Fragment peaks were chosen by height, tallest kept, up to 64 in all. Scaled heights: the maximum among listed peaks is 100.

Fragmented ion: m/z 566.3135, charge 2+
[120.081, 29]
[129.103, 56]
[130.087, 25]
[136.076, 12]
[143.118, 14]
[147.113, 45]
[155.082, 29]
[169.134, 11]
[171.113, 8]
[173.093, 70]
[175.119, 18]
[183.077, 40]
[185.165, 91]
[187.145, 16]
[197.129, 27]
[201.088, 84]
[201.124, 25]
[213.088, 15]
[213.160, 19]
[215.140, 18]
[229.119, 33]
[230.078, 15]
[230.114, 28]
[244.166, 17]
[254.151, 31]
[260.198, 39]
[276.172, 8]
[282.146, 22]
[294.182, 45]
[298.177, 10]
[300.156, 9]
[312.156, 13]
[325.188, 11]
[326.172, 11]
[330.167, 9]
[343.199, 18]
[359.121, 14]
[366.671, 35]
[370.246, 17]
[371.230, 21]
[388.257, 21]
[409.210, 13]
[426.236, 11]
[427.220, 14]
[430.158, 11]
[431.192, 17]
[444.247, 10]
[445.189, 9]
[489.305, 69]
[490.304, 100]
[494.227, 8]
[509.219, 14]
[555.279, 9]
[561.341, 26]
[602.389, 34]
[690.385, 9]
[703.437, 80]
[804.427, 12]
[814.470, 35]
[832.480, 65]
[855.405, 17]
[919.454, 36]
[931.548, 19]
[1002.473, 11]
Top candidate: EAVETLTQLK [0.90]
Modifications: none | Protein's organism: Fusobacterium nucleatum | Neutral mass: 1130.612 Da
Peak assignments:
ion	m/z
y1+	147.113
y2+	260.198
y3+	388.257
y4+	489.305
y5+	602.389
y6+	703.437
y7+	832.480
y8+	931.548
b2+	201.088
b3+	300.156
y1-H2O+	129.103
y1-NH3+	130.087
y3-H2O+	370.246
y3-NH3+	371.230
y7-H2O+	814.470
b2-H2O+	183.077
b3-H2O+	282.146
b8-NH3+	855.405
a2+	173.093
int AV-CO	143.118
int AV	171.113
int TL-CO	187.145
int TL-H2O	197.129
int VE-CO	201.124
int TL	215.140
int VE	229.119
int TQ	230.114
int VET-H2O	312.156
int LTQ-H2O	325.188
int VET	330.167
int LTQ	343.199
int TLTQ	444.247

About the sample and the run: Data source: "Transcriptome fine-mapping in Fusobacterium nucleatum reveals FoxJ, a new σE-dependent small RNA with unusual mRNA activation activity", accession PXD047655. Origin (species): Fusobacterium nucleatum subsp. nucleatum ATCC 23726. Recorded for this sample: strain: ATCC 23726; material: cells; genome: NZ_CP028109.1. The sample was digested using trypsin. Spectra were recorded on Orbitrap Fusion using HCD fragmentation.